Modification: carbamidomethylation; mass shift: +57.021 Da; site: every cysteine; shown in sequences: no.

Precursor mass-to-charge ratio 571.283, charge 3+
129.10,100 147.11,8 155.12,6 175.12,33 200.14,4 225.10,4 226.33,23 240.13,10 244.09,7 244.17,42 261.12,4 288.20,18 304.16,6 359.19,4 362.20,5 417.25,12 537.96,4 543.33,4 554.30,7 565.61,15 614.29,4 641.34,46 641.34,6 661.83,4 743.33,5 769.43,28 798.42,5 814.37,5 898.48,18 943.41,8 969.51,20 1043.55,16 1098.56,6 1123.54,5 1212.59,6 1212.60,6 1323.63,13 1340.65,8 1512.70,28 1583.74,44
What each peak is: 175.12 (y1+) | 200.14 (b2+) | 225.10 (internal SH) | 240.13 (b3-NH3+) | 244.09 (internal DQ) | 304.16 (y2+) | 417.25 (y3+) | 554.30 (y4+) | 565.61 (prec-NH3+++) | 614.29 (b6+) | 641.34 (y5+) | 661.83 (y11-H2O++) | 743.33 (b7+) | 769.43 (y6+) | 814.37 (b8+) | 898.48 (y7+) | 943.41 (b9+) | 969.51 (y8+) | 1098.56 (y9+) | 1212.60 (y10+) | 1323.63 (y11-NH3+) | 1340.65 (y11+) | 1512.70 (y13+) | 1583.74 (y14+)
Best match: KAGDQNEAEKSHLER
Probability correct: 0.99
Modifications: none | Elemental formula: C69H114N24O27 | Matched intensity: 57% | From protein: Na(+)/H(+) exchange regulatory cofactor NHE-RF1 (Nherf1, Q9JJ19) | Location: 130-144 | Species: Rattus norvegicus | Measured neutral mass: 1710.827 Da | Residues whose order the peaks leave open: G3-D4

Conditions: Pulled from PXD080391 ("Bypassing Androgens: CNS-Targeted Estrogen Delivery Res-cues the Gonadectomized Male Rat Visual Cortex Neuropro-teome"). The sample was sourced from Rattus norvegicus. Sample details: strain: Brown Norway; material: visual cortex. Proteins were cut into peptides with trypsin. The instrument in this experiment was Orbitrap Exploris 480.